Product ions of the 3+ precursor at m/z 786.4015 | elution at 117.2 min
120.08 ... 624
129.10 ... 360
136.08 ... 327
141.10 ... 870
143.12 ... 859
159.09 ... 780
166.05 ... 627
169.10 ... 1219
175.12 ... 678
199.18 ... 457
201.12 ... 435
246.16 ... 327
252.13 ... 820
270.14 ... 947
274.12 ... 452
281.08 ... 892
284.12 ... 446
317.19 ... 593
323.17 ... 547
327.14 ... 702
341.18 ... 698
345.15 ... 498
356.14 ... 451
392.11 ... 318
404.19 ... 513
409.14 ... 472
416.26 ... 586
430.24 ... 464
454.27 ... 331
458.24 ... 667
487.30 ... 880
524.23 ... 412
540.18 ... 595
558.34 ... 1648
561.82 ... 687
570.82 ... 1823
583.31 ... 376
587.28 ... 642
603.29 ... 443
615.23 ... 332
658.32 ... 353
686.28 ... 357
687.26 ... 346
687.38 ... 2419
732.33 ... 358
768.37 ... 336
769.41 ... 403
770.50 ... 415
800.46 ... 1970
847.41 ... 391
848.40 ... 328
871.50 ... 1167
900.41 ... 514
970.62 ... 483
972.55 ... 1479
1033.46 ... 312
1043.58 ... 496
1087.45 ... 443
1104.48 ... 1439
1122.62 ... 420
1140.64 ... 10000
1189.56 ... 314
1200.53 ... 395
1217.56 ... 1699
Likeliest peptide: WSAIEAQNM(+15.99)GIPATAIEAAVAAR (99%)
Modifications: oxidation on M9; Theoretical neutral mass: 2356.1845 Da; Precursor error: -0.8 ppm; Share of listed intensity explained: 76%; Observed mass: 2356.183 Da; Order not fixed by the main ion series: W1-S2, Q7-N8, M9-G10
Fragment ions: 175.12 (y1) | 246.16 (y2) | 317.19 (y3) | 416.26 (y4) | 487.30 (y5) | 558.34 (y6) | 687.38 (y7) | 800.46 (y8) | 871.50 (y9) | 972.55 (y10) | 1043.58 (y11) | 1140.64 (y12) | 570.82 (y12(2+)) | 274.12 (b2) | 345.15 (b3) | 458.24 (b4) | 587.28 (b5) | 658.32 (b6) | 900.41 (b8) | 1104.48 (b10) | 1217.56 (b11) | 1122.62 (y12-18) | 561.82 (y12-18(2+)) | 327.14 (b3-18) | 768.37 (b7-18) | 1087.45 (b10-17) | 1200.53 (b11-17) | 430.24 (a4) | 141.10 (int PA-28) | 169.10 (int PA) | 252.13 (int PAT-18) | 270.14 (int PAT) | 341.18 (int PATA) | 454.27 (int PATAI) | 583.31 (int PATAIE) | 159.09 (immonium W)

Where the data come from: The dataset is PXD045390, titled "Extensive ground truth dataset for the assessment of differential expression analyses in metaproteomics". The digest was prepared with trypsin. Precursors were fragmented using HCD; instrument: Orbitrap Exploris 480.